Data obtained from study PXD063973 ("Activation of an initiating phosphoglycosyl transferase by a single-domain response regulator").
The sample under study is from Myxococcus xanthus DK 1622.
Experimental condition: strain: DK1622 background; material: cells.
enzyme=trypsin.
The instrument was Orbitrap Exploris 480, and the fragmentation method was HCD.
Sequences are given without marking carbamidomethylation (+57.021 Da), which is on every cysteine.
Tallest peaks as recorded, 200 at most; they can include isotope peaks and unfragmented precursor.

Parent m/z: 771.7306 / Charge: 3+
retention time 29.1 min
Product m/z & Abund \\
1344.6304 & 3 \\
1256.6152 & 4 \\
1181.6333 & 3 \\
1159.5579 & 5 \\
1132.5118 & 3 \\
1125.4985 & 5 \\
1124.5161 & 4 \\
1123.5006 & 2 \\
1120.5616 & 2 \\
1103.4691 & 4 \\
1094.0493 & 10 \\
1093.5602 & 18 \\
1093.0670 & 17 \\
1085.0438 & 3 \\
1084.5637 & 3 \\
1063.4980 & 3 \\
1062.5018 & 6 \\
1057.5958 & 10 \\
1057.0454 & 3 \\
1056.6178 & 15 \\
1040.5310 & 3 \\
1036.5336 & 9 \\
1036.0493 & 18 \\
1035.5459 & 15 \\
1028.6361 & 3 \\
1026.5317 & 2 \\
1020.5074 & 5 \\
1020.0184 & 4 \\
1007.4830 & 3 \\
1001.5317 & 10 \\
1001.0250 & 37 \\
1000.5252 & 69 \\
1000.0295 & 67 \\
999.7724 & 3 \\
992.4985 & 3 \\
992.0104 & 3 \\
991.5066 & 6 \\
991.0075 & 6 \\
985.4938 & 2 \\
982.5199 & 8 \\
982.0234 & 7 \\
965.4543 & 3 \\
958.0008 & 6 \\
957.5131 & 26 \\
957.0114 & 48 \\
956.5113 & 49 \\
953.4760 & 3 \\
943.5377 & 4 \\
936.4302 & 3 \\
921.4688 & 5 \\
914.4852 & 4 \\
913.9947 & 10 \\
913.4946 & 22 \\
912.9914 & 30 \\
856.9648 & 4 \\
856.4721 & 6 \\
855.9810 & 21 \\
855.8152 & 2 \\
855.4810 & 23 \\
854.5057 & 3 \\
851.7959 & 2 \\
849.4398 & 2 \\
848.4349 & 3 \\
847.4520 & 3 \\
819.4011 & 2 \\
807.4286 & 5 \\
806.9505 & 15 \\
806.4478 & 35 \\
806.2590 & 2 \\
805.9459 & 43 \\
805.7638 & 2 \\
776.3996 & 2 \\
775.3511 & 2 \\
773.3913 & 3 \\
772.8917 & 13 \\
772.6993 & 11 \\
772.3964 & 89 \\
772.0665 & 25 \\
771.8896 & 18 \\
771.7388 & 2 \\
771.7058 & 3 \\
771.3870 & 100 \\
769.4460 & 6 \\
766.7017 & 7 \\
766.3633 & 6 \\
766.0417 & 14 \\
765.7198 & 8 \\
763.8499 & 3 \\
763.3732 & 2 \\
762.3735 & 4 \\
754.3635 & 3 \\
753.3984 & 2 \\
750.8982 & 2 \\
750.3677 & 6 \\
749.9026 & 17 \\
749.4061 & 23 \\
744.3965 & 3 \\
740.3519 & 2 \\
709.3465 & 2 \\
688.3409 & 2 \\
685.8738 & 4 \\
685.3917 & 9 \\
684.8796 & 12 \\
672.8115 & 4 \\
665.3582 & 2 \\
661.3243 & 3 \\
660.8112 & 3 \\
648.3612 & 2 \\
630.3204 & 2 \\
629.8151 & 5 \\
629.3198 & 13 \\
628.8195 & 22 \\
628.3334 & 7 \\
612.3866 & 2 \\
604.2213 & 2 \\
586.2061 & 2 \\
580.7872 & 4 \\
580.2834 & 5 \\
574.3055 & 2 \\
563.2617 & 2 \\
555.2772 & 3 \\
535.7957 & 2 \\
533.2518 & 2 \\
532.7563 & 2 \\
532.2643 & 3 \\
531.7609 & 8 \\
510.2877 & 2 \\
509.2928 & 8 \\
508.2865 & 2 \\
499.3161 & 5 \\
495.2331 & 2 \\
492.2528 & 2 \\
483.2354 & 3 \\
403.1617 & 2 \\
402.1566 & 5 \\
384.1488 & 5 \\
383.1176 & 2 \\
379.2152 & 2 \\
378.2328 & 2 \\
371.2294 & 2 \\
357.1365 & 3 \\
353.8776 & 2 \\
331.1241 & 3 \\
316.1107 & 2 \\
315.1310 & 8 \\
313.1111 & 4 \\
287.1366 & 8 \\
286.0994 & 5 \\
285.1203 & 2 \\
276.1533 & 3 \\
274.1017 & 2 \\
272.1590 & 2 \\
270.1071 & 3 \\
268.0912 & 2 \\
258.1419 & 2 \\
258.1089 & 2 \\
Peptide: GADASSDVLELNALSEEARPLR
Probability correct: 0.99
Mods: none | Formula: C96H161N29O37 | Mass error: +4.0 ppm | Intensity explained: 51% | Cleavages seen: 13 of 21 | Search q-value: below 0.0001 | Organism: Myxococcus xanthus | Neutral mass: 2312.170 Da | Stretches of unproven order: G1-A2, N12-A13, L14-E16, A18-R22
Fragment assignments: 258.11 int. ADA, 272.16 int. ALS, 274.10 int. DAS, 287.14 a4, 315.13 b4, 371.23 y6^2+, 384.15 b5-18, 402.16 b5, 403.16 b5 M+1, 535.80 y9^2+, 586.21 b7-18, 604.22 b7, 612.39 y5, 628.33 y11^2+, 684.88 y12^2+, 749.41 y13^2+, 749.90 y13^2+ M+1, 765.72 parent-18^3+, 766.04 parent-17^3+, 805.95 y14^2+, 806.45 y14^2+ M+1, 806.95 y14^2+ M+2, 855.48 y15^2+, 855.98 y15^2+ M+1, 912.99 y16^2+, 913.49 y16^2+ M+1, 913.99 y16^2+ M+2, 956.51 y17^2+, 957.01 y17^2+ M+1, 957.51 y17^2+ M+2, 991.01 y18-18^2+, 991.51 y18-18^2+ M+1, 992.01 y18-18^2+ M+2, 1000.03 y18^2+, 1000.53 y18^2+ M+1, 1001.03 y18^2+ M+2, 1001.53 y18^2+ M+3, 1026.53 y19-18^2+, 1035.55 y19^2+, 1036.05 y19^2+ M+1, 1084.56 y20-17^2+, 1093.07 y20^2+, 1093.56 y20^2+ M+1